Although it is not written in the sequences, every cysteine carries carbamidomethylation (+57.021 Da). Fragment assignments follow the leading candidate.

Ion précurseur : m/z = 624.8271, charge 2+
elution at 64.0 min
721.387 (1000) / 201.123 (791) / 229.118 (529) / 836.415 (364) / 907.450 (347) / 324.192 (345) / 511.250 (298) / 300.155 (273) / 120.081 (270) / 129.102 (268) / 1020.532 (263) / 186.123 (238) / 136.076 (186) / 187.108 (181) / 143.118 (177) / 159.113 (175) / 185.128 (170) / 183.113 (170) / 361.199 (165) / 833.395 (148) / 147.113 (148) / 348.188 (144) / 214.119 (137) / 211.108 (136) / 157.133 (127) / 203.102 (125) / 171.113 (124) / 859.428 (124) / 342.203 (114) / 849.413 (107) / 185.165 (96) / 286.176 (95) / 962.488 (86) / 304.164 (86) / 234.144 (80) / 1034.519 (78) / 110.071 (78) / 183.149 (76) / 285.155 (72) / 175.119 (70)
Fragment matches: y1 +K 147.113 | y2 +S 234.144 | y3 +N 348.188 | y4 +Y 511.250 | y6 +PL 721.387 | y6(2+) 361.199 | y7 +D 836.415 | y8 +A 907.450 | y9 +L 1020.532 | b2 +EV 229.118 | b3 +L 342.203 | y1-H2O 129.102 | b2-H2O 211.108 | b3-H2O 324.192 | a2 201.123 | internal LA-CO 157.133 | internal LA 185.128 | internal LAD 300.155 | immonium Y 136.076
Sequence: EVLADPLYNSK
Match probability: 0.99
Modified residues: none | Monoisotopic mass: 1247.6398 Da | Bonds covered: 8 of 10 | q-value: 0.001 | Neutral mass: 1247.640 Da | Stretches of unproven order: E1-V2, P6-L7

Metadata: Protein cleavage by trypsin.